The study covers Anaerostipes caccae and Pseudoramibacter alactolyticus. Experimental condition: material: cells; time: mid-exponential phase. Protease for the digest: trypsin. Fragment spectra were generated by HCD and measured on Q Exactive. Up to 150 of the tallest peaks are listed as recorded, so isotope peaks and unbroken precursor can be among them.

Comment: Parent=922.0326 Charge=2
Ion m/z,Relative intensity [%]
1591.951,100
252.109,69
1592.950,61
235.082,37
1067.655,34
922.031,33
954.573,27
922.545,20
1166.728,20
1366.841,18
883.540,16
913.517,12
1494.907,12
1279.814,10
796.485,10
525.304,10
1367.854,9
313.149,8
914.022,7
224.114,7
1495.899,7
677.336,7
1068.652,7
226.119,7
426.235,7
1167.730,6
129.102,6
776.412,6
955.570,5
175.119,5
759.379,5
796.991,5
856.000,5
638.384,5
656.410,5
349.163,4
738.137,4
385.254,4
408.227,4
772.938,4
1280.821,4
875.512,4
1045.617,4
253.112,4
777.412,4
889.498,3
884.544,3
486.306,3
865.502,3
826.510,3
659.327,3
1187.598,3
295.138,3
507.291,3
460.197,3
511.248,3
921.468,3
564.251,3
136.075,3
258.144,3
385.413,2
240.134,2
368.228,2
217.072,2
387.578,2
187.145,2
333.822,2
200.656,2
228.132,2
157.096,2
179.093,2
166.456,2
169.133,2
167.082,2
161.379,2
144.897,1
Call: NHPQSLVIAGGIGITPIR (very strong, 99%)
Mods: none; Formula: C82H139N25O23; Precursor mass error: +1.7 ppm; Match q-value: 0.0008; Protein's organism: Pseudoramibacter alactolyticus; Measured neutral mass: 1842.051 Da; Order taken from the database: N1-H2, G11-I12, G13-I14, P16-I17
What each peak is: 175.119 [y1]; 385.254 [y3]; 486.306 [y4]; 656.410 [y6]; 826.510 [y8]; 883.540 [y9]; 954.573 [y10]; 1067.655 [y11]; 1166.728 [y12]; 1279.814 [y13]; 1366.841 [y14]; 1494.907 [y15]; 1591.951 [y16]; 796.485 [y16++]; 252.109 [b2]; 349.163 [b3]; 564.251 [b5]; 677.336 [b6]; 776.412 [b7]; 889.498 [b8]; 368.228 [y3-NH3]; 856.000 [y17-H2O++]; 235.082 [b2-NH3]; 460.197 [b4-NH3]; 659.327 [b6-H2O]; 759.379 [b7-NH3]; 224.114 [a2]; 913.517 [p-NH3++]; 922.031 [p++]; 226.119 [PQ internal]; 295.138 [PQS-H2O internal]; 313.149 [PQS internal]; 426.235 [PQSL internal]; 525.304 [PQSLV internal]; 638.384 [PQSLVI internal]; 253.112 [b2 isotope]; 777.412 [b7 isotope]; 796.991 [y16++ isotope]; 884.544 [y9 isotope]; 914.022 [p-NH3++ isotope]; 955.570 [y10 isotope]; 1068.652 [y11 isotope]; 1167.730 [y12 isotope]; 1280.821 [y13 isotope]; 1367.854 [y14 isotope]; 1495.899 [y15 isotope]; 1592.950 [y16 isotope]